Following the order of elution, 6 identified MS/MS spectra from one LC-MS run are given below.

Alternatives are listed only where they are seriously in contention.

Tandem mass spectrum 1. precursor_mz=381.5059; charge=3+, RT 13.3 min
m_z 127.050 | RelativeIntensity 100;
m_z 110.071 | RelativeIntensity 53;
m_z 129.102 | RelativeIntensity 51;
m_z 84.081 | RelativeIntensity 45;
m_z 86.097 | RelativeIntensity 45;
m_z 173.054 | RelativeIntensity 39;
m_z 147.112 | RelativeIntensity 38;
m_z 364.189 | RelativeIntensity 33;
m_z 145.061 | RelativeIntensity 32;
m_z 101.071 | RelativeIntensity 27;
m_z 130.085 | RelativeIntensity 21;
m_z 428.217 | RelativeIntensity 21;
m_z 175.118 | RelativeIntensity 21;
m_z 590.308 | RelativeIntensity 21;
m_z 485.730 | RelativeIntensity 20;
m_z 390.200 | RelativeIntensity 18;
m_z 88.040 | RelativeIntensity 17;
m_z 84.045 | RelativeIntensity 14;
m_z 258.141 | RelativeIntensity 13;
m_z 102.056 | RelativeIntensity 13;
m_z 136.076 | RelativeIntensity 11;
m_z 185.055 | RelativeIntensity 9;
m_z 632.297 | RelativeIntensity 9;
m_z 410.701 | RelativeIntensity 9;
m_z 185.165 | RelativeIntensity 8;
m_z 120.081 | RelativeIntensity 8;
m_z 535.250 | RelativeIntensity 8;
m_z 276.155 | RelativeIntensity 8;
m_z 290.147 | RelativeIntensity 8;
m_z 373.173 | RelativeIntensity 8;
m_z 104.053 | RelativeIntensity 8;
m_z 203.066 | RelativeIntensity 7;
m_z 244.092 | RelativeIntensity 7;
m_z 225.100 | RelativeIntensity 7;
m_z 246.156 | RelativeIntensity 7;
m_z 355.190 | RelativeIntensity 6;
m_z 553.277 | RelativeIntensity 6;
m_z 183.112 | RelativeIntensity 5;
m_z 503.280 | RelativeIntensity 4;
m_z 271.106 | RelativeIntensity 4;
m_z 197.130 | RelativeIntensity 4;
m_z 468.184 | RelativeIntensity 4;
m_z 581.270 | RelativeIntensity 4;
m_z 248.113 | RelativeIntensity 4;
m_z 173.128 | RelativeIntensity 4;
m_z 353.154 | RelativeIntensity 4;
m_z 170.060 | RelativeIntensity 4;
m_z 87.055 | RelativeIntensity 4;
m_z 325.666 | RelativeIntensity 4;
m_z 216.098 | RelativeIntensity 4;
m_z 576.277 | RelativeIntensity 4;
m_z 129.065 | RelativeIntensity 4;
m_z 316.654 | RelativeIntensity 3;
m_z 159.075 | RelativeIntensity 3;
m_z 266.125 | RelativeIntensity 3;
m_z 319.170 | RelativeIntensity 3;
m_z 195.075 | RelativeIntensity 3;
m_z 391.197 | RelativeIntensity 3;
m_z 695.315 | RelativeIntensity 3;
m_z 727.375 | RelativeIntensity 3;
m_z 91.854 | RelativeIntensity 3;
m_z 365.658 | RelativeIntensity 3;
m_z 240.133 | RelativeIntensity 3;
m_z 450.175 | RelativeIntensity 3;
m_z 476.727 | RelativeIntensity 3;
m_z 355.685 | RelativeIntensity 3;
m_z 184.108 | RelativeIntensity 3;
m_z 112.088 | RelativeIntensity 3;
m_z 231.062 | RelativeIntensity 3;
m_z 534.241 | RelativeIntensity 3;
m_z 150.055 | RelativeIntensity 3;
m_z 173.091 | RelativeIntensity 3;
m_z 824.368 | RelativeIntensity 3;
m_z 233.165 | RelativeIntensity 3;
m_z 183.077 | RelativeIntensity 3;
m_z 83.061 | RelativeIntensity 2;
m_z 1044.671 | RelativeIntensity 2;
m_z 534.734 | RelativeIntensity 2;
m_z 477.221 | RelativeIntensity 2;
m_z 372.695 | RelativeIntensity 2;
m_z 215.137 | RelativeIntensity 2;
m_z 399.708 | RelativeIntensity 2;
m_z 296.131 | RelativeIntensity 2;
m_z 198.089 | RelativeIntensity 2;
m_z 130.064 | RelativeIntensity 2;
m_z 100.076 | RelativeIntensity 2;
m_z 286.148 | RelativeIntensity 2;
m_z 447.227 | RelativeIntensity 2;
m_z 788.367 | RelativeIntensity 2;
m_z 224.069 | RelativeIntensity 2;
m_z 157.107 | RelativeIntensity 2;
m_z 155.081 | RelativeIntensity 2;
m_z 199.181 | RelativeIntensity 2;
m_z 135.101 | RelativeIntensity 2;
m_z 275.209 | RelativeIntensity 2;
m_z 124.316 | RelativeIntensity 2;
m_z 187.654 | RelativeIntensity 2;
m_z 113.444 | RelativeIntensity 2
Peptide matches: {"GDDGAHSINEK": "secure, 99%"}
Monoisotopic mass: 1141.5000 Da; Intensity explained: 64%; Species: Saccharomyces cerevisiae
Fragment assignments: 84.045 [imm E-H2O] | 84.081 [imm K-NH3] | 86.097 [imm L/I] | 87.055 [imm N] | 88.040 [imm D] | 101.071 [int(GA-CO)] | 102.056 [imm E] | 110.071 [imm H] | 129.065 [int(GA)] | 129.102 [y1-H2O] | 130.085 [y1-NH3] | 145.061 [a2] | 147.112 [y1] | 173.054 [b2] | 203.066 [int(DD-CO)] | 216.098 [int(NE-CO)] | 225.100 [int(HS)] | 231.062 [int(DD)] | 244.092 [int(NE)] | 258.141 [y2-H2O] | 266.125 [int(GAH)] | 276.155 [y2] | 353.154 [int(GAHS)] | 355.190 [y6-H2O(2+)] | 364.189 [y6(2+)] | 373.173 [y3-NH3] | 390.200 [y3] | 391.197 [y7-NH3(2+)] | 399.708 [y7(2+)] | 428.217 [y8(2+)] | 476.727 [y9-H2O(2+)] | 477.221 [y9-NH3(2+)] | 485.730 [y9(2+)] | 503.280 [y4] | 534.241 [y10-H2O(2+)] | 534.734 [y10-NH3(2+)] | 590.308 [y5] | 727.375 [y6]

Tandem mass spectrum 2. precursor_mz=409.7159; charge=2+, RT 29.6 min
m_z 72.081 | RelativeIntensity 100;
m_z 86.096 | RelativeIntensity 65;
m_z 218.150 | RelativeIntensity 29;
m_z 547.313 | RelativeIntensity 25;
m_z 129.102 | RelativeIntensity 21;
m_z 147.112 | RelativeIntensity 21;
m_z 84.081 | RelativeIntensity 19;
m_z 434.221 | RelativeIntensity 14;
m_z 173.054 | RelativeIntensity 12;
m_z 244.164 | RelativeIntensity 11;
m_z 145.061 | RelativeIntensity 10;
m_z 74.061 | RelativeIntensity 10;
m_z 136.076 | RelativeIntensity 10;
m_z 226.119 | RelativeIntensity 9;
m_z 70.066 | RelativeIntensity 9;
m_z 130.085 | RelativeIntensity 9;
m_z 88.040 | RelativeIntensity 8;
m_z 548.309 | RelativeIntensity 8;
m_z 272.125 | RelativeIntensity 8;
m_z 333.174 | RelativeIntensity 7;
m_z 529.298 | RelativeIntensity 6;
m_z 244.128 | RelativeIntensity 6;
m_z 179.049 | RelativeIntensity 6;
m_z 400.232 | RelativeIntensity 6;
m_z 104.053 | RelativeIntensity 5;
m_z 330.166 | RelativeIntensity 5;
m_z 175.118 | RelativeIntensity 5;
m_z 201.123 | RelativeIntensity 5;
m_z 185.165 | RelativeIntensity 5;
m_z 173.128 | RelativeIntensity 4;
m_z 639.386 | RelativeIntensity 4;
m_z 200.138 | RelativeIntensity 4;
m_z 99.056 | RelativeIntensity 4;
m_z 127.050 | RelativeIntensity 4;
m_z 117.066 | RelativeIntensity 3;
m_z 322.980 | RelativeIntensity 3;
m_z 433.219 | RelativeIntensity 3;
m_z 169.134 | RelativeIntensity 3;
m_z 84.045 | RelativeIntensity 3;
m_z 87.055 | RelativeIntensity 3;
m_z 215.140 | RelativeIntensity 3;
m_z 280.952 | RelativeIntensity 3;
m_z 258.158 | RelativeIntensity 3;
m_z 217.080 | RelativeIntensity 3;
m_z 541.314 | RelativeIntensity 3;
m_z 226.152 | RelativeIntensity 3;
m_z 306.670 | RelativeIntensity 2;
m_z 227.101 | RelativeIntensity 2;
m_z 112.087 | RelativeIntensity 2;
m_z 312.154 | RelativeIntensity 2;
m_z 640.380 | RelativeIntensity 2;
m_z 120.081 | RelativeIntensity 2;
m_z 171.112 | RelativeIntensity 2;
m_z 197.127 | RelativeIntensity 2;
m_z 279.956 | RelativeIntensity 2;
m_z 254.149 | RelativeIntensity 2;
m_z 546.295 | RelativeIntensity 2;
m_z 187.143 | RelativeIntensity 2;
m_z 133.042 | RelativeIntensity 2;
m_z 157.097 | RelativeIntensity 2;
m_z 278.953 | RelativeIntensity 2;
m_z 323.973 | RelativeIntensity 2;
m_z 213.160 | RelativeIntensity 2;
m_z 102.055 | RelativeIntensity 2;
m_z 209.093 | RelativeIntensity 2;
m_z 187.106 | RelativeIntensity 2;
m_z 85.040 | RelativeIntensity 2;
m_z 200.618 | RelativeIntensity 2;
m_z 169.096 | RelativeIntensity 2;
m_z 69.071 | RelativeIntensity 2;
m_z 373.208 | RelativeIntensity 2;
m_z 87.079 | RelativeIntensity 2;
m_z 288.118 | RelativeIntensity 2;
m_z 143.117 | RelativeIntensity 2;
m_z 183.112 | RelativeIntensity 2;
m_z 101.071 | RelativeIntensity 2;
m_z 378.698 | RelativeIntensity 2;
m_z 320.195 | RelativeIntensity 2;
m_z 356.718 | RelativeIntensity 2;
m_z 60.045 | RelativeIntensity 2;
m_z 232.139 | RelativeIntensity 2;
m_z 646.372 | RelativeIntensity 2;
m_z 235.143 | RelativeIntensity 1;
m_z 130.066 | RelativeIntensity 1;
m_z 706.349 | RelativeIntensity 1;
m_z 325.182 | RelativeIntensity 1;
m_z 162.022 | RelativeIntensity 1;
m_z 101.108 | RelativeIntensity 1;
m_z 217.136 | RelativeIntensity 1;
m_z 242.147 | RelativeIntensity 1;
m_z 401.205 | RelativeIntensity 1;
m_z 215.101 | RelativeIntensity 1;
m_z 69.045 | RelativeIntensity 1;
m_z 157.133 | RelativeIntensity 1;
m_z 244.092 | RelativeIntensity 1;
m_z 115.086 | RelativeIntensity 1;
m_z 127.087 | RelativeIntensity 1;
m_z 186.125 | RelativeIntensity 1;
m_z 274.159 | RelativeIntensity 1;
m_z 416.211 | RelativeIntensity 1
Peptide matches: {"DGVLTDAK": "secure, 99%"}
Monoisotopic mass: 817.4181 Da; Intensity explained: 69%; Species: Saccharomyces cerevisiae
Fragment assignments: 72.081 [imm V] | 74.061 [imm T] | 84.081 [imm K-NH3] | 86.096 [imm L/I] | 88.040 [a1] | 101.108 [imm K] | 129.102 [y1-H2O] | 130.085 [y1-NH3] | 145.061 [a2] | 147.112 [y1] | 157.097 [int(GV)] | 173.054 [b2] | 185.165 [int(VL-CO)] | 187.143 [int(LT-CO)] | 197.127 [int(LT-H2O)] | 200.138 [y2-H2O] | 201.123 [y2-NH3] | 213.160 [int(VL)] | 215.140 [int(LT)] | 217.080 [int(TD)] | 218.150 [y2] | 244.128 [a3] | 272.125 [b3] | 274.159 [y5(2+)] | 288.118 [int(TDA)] | 312.154 [int(LTD-H2O)] | 330.166 [int(LTD)] | 333.174 [y3] | 401.205 [prec-NH3(2+)] | 416.211 [y4-H2O] | 434.221 [y4] | 529.298 [y5-H2O] | 547.313 [y5] | 646.372 [y6]

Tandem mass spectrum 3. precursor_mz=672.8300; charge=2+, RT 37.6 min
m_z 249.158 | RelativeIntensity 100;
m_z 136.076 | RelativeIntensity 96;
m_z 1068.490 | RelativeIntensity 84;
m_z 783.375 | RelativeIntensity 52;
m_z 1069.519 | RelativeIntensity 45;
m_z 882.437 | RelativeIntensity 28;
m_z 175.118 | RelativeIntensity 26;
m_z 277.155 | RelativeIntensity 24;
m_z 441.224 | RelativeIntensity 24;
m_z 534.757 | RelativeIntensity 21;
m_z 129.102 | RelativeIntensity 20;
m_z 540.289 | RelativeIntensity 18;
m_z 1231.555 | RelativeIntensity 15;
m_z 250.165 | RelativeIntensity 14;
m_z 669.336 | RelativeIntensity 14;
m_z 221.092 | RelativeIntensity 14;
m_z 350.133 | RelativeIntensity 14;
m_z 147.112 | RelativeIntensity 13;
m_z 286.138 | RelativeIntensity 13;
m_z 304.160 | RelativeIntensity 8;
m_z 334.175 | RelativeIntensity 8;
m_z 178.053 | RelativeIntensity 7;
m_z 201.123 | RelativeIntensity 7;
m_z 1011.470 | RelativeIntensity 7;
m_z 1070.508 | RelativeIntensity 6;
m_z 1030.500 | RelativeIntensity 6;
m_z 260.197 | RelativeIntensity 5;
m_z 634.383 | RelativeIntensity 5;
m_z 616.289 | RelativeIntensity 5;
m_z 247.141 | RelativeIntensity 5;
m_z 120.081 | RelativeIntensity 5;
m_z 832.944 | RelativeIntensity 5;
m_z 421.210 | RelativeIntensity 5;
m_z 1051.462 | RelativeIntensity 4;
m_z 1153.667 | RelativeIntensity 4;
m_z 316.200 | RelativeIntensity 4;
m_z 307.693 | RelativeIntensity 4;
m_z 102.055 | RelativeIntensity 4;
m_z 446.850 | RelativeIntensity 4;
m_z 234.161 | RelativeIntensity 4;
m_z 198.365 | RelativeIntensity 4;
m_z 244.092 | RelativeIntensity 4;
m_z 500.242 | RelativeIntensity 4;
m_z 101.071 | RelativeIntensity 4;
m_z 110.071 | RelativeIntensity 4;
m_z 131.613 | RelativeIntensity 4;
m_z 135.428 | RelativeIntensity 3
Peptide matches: {"LYGEVNEVHER": "secure, 99%"}
Monoisotopic mass: 1343.6470 Da; Intensity explained: 76%; Species: Saccharomyces cerevisiae
Fragment assignments: 102.055 [imm E] | 110.071 [imm H] | 136.076 [imm Y] | 175.118 [y1] | 221.092 [int(YG)] | 244.092 [int(NE)] | 249.158 [a2] | 277.155 [b2] | 286.138 [int(GEV)] | 304.160 [y2] | 334.175 [b3] | 350.133 [int(YGE)] | 441.224 [y3] | 534.757 [y9(2+)] | 540.289 [y4] | 616.289 [y10(2+)] | 669.336 [y5] | 783.375 [y6] | 882.437 [y7] | 1011.470 [y8] | 1051.462 [y9-NH3] | 1068.490 [y9] | 1231.555 [y10]

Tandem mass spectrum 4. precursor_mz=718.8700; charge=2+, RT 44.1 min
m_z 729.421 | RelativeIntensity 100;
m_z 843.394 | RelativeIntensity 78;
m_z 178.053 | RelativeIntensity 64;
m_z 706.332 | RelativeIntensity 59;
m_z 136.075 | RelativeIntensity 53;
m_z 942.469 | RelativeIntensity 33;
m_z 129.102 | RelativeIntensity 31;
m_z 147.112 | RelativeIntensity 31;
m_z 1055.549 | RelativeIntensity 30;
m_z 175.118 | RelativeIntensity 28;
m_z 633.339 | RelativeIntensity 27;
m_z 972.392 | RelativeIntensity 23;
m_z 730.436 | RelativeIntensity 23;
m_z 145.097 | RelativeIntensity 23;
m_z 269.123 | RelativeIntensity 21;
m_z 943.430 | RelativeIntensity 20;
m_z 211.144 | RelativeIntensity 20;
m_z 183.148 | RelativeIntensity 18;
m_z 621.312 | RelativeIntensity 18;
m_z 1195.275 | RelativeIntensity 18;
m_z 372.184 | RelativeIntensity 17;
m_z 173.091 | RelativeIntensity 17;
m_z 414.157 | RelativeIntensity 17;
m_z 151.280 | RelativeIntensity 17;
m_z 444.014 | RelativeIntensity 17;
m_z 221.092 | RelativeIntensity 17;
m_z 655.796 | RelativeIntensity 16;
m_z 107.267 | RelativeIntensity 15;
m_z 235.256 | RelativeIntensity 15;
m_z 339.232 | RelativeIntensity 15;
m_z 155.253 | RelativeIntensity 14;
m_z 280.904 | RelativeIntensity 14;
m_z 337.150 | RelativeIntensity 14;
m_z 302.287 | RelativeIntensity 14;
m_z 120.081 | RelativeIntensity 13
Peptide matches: {"GNPIIVHC[+57.0215]SAGVGR": "secure, 99%"}
Monoisotopic mass: 1435.7354 Da; Intensity explained: 29%; Species: Saccharomyces cerevisiae
Fragment assignments: 175.118 [y1] | 269.123 [b3] | 633.339 [y12(2+)] | 706.332 [y7] | 843.394 [y8] | 942.469 [y9] | 1055.549 [y10]

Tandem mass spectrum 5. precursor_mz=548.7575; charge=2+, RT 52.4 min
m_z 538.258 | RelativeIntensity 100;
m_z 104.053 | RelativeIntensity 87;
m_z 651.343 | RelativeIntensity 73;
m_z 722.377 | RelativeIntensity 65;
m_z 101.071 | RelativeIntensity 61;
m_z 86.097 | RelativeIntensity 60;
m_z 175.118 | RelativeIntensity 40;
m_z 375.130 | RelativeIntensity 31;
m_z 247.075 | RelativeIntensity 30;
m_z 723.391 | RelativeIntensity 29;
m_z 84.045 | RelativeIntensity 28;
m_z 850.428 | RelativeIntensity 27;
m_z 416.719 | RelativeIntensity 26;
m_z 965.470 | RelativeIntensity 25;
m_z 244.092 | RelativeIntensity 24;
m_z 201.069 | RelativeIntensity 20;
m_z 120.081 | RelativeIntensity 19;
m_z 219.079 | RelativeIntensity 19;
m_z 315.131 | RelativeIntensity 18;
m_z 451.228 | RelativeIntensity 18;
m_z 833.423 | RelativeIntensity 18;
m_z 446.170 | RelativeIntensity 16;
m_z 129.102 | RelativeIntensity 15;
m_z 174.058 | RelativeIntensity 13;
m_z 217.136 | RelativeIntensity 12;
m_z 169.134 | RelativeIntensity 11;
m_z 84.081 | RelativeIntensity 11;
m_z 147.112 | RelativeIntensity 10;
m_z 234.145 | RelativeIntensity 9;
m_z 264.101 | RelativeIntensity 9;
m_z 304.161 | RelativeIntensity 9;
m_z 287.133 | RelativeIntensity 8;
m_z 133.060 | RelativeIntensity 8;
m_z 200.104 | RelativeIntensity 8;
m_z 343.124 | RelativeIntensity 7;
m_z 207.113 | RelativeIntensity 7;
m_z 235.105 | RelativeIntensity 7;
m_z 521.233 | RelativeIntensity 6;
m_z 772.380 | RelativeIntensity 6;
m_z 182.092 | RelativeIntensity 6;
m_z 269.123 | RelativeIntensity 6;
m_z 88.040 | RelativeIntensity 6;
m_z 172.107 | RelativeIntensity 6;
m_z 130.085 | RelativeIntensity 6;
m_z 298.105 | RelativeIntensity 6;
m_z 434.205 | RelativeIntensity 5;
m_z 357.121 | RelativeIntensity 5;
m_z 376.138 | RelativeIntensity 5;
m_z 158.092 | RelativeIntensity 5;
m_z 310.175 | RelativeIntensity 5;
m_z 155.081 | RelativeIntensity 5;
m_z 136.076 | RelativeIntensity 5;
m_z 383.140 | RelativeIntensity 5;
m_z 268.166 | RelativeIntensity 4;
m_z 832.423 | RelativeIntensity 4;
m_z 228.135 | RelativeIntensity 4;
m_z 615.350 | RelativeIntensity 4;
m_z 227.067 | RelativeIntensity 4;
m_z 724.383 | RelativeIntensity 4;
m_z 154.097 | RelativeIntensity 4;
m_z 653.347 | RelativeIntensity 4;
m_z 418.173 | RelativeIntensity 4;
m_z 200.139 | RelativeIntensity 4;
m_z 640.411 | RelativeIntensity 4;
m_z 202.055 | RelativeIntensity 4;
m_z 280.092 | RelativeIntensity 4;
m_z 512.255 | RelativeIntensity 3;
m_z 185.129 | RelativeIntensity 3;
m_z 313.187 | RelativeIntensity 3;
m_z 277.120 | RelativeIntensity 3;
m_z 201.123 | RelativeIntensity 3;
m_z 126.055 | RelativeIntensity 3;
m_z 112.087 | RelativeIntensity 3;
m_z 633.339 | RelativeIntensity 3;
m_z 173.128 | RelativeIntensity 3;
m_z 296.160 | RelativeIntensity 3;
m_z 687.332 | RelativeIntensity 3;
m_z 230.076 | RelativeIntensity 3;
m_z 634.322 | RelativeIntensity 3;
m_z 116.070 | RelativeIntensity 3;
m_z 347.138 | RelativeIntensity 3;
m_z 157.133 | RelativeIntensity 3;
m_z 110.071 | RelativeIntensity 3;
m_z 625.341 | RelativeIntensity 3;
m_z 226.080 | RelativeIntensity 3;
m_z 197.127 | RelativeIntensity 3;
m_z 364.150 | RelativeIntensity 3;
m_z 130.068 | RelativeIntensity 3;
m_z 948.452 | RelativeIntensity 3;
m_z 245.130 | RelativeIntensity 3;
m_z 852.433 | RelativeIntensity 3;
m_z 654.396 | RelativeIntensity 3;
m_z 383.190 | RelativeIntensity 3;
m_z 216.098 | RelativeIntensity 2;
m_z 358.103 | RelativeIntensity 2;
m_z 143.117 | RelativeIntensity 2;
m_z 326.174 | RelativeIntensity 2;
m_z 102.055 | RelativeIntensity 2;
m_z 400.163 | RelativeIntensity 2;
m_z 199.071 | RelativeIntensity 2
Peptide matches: {"MDQAISFER": "secure, 99%"}
Monoisotopic mass: 1095.5019 Da; Intensity explained: 75%; Species: Saccharomyces cerevisiae
Fragment assignments: 84.045 [imm E-H2O] | 86.097 [imm L/I] | 88.040 [imm D] | 101.071 [imm Q] | 102.055 [imm E] | 104.053 [imm M] | 112.087 [imm R-NH3] | 120.081 [imm F] | 157.133 [int(AI-CO)] | 158.092 [y1-NH3] | 172.107 [int(QA-CO)] | 173.128 [int(IS-CO)] | 175.118 [y1] | 185.129 [int(AI)] | 200.104 [int(QA)] | 201.123 [int(IS)] | 207.113 [int(SF-CO)] | 216.098 [int(DQ-CO)] | 219.079 [a2] | 235.105 [int(SF)] | 244.092 [int(DQ)] | 247.075 [b2] | 287.133 [y2-NH3] | 304.161 [y2] | 313.187 [int(QAI)] | 315.131 [int(DQA)] | 326.174 [y5(2+)] | 347.138 [a3] | 357.121 [b3-H2O] | 358.103 [b3-NH3] | 364.150 [int(SFE)] | 375.130 [b3] | 416.719 [y7-H2O(2+)] | 418.173 [a4] | 434.205 [y3-NH3] | 446.170 [b4] | 451.228 [y3] | 521.233 [y4-NH3] | 538.258 [y4] | 633.339 [y5-H2O] | 634.322 [y5-NH3] | 651.343 [y5] | 722.377 [y6] | 832.423 [y7-H2O] | 833.423 [y7-NH3] | 850.428 [y7] | 948.452 [y8-NH3] | 965.470 [y8]

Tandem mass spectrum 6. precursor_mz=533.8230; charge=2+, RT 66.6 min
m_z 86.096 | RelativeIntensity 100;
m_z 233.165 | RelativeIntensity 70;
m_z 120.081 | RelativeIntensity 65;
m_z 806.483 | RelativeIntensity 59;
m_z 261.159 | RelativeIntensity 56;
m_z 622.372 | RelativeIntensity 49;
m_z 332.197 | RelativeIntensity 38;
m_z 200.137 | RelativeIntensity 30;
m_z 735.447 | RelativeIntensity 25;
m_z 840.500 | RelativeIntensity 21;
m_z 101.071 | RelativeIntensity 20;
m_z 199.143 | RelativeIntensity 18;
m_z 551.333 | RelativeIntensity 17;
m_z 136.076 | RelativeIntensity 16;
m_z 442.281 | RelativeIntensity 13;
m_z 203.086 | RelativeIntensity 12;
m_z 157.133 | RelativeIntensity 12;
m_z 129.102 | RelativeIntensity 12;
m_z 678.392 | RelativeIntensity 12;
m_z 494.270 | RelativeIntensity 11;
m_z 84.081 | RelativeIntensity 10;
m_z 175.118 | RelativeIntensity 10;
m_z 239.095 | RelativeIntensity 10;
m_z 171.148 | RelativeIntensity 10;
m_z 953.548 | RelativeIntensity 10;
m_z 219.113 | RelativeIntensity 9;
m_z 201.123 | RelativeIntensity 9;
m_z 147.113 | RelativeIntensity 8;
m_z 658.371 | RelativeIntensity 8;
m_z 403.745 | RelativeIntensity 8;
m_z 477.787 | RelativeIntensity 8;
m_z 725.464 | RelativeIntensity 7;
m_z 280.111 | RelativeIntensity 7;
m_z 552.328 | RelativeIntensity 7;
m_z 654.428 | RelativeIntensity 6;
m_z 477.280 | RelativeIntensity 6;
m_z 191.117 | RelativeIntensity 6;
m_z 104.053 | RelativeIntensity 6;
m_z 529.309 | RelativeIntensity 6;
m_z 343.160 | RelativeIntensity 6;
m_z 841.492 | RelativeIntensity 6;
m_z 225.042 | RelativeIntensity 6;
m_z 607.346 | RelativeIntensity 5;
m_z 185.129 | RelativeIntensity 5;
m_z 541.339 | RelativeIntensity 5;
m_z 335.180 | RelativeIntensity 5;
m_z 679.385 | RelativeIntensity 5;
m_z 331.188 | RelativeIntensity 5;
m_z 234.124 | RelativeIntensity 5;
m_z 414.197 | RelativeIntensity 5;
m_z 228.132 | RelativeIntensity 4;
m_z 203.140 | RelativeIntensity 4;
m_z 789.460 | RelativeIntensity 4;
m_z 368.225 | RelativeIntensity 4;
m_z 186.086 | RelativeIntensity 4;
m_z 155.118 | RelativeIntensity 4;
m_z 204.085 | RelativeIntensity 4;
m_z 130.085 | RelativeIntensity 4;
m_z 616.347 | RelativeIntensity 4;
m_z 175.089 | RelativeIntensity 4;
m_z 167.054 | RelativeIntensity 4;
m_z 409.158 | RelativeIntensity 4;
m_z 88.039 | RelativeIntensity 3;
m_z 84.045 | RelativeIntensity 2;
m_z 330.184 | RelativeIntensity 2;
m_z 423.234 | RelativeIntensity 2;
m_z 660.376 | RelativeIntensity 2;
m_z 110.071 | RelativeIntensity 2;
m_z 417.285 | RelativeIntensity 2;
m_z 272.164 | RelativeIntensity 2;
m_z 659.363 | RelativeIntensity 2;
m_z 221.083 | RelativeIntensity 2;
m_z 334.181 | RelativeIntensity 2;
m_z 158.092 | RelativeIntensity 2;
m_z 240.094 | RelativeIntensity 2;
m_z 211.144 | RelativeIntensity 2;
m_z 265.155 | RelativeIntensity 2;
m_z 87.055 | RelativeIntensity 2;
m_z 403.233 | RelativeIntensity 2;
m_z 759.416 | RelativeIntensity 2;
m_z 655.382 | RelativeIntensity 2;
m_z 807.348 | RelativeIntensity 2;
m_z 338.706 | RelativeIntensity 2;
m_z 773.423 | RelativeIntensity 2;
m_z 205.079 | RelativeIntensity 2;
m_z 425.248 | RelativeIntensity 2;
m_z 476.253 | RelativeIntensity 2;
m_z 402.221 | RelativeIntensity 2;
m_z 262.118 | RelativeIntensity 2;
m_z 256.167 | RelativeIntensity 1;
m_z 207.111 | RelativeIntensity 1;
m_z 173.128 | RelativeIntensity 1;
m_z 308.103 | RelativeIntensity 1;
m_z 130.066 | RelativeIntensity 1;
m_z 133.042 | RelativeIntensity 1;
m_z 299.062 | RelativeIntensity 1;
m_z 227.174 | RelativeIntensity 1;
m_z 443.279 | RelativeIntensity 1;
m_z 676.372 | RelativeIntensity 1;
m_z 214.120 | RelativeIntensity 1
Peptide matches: {"IFAIAFTRK": "secure, 99%"}
Monoisotopic mass: 1065.6335 Da; Intensity explained: 59%
Fragment assignments: 84.081 [imm K-NH3] | 86.096 [imm L/I] | 120.081 [imm F] | 129.102 [y1-H2O] | 130.085 [y1-NH3] | 147.113 [y1] | 157.133 [int(AI-CO)] | 185.129 [int(AI)] | 191.117 [int(FA-CO)] | 219.113 [int(FA)] | 233.165 [a2] | 261.159 [b2] | 332.197 [b3] | 368.225 [y6(2+)] | 403.233 [int(FAIA)] | 403.745 [y7(2+)] | 477.280 [y8(2+)] | 551.333 [y4] | 622.372 [y5] | 735.447 [y6] | 789.460 [y7-NH3] | 806.483 [y7] | 953.548 [y8]

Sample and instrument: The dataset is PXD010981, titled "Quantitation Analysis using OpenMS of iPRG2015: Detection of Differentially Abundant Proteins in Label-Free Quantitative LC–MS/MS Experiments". Sample species: Saccharomyces cerevisiae. Benchmark study testing how statistical analysis affects the detection of differentially abundant proteins in label-free LC-MS/MS. Four samples with a constant yeast tryptic digest background were spiked with six proteins at different known amounts, and each sample was analysed in three acquisitions. This project holds the OpenMS analysis exported to mzTab. Sample conditions: strain: S288c (ATCC 204508); material: tryptic digest of whole cells with spiked-in protein digests; spike-in mixture: sample 1. Proteins were subjected to digestion with trypsin. Spectra were acquired by HCD fragmentation; the instrument was Q Exactive.